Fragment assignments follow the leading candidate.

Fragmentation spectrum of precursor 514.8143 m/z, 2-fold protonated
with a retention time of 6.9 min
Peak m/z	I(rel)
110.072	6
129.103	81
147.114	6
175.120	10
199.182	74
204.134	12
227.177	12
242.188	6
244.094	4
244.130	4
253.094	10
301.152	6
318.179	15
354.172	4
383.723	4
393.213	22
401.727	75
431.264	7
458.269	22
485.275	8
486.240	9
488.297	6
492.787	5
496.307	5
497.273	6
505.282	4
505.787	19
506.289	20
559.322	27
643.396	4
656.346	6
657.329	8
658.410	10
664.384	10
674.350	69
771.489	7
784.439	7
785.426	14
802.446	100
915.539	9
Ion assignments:
m/z 147.114: y1 +K
m/z 204.134: y2 +G
m/z 318.179: y3 +N
m/z 431.264: y4 +I
m/z 559.322: y6 +GA
m/z 674.350: y7 +D
m/z 802.446: y8 +K
m/z 401.727: y8++
m/z 915.539: y9 +I
m/z 458.269: y9++
m/z 227.177: b2 +LI
m/z 129.103: y1-H2O
m/z 301.152: y3-NH3
m/z 485.275: y5-NH3
m/z 656.346: y7-H2O
m/z 657.329: y7-NH3
m/z 784.439: y8-H2O
m/z 785.426: y8-NH3
m/z 393.213: y8-NH3++
m/z 199.182: a2
m/z 242.188: int IK
m/z 244.094: int DGA
m/z 244.130: int KD
Ranked matches:
* LIKDGAINGK 99%
PTMs: none | Elemental formula: C45H81N13O14 | Monoisotopic mass: 1027.6026 Da | Precursor error: +11.1 ppm | Explained intensity: 81% | Observed mass: 1027.614 Da

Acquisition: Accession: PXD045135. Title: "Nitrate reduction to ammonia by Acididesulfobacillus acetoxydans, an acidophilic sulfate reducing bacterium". Derived from Acididesulfobacillus acetoxydans. The proteins underwent trypsin digestion. MS/MS on Orbitrap Exploris 480, fragmentation by HCD.